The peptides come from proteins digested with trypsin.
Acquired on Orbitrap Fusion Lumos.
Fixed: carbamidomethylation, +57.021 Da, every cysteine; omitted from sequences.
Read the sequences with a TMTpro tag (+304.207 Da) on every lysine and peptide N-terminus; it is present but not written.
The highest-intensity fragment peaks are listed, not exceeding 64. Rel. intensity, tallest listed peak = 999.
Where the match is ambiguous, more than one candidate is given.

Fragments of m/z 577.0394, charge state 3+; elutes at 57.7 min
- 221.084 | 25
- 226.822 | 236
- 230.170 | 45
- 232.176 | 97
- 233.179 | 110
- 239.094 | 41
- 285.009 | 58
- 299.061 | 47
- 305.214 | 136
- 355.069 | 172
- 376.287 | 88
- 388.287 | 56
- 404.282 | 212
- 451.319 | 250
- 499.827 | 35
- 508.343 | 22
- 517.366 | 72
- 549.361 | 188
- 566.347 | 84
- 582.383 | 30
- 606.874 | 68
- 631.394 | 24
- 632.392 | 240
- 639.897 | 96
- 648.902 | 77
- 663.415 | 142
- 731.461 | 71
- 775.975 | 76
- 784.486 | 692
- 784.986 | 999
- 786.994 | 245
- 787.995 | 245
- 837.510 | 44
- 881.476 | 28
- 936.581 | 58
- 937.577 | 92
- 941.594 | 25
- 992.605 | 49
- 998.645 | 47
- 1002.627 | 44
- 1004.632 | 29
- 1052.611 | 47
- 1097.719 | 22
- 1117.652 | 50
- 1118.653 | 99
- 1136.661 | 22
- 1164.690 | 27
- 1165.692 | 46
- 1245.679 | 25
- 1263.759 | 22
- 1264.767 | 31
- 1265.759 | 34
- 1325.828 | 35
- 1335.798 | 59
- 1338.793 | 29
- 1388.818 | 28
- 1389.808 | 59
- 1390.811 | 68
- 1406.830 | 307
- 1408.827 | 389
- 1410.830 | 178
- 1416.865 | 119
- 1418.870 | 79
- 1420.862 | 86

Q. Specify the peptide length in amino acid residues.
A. The peptide has 7 residues.

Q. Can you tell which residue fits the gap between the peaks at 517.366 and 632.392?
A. The gap comes to 115.026. The residue that fits is aspartate (D), residue mass 115.027.

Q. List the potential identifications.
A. VIDVKDK
ID confidence: confident, 99%

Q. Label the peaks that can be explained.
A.
- y1, 451.319
- b3, 632.392
- b1, 404.282
- y4(2+), 549.361
- y6(2+), 663.415
- cleaved tag, 305.214
- b6(2+), 639.897
- a1, 376.287
- y2, 566.347
- b2, 517.366
- b4, 731.461
- y5(2+), 606.874
- y3, 998.645
- y6, 1325.828
- y3(2+), 499.827
- b5(2+), 582.383
- y4, 1097.719

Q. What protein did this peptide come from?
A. PilZ domain-containing protein (Bd2524, Q6MK86), residues 190 to 196.

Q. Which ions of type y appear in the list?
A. y1, y2, y3, y4, y5 and y6.